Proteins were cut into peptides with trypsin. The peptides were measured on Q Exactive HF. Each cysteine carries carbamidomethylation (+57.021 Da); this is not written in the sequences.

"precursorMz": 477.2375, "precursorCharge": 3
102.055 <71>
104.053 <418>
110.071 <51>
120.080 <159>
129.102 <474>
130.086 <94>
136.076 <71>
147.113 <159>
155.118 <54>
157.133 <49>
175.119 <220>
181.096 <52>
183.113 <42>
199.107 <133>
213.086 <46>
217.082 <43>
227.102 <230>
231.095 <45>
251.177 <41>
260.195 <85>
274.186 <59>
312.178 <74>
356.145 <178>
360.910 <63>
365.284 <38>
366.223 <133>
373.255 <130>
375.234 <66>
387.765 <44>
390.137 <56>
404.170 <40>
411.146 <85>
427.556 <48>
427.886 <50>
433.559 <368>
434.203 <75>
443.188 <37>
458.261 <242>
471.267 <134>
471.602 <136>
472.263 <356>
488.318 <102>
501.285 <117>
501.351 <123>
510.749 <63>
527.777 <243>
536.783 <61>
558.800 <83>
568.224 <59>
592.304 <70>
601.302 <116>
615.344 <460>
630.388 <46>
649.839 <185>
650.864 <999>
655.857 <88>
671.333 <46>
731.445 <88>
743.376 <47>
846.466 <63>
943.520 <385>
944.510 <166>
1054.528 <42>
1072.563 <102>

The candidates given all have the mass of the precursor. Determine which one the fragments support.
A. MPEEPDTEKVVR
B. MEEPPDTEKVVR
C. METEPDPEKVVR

Result: A, MPEEPDTEKVVR. The counts of b and y ions that match are 15 for A, 13 for B and 7 for C.

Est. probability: 99%
Interpreted peaks: 102.055 -> Imm-E, 104.053 -> Imm-M, 175.119 -> y1+, 251.177 -> y4++, 274.186 -> y2+, 356.145 -> int PEE, 366.223 -> y6++, 373.255 -> y3+, 433.559 -> y11+++, 458.261 -> int TEKV, 472.263 -> y8++, 501.351 -> y4+, 527.777 -> y9-H2O++, 536.783 -> y9++, 568.224 -> int PEEPD, 592.304 -> y10-H2O++, 601.302 -> y10++, 630.388 -> y5+, 649.839 -> y11++, 731.445 -> y6+, 846.466 -> y7+, 943.520 -> y8+, 1072.563 -> y9+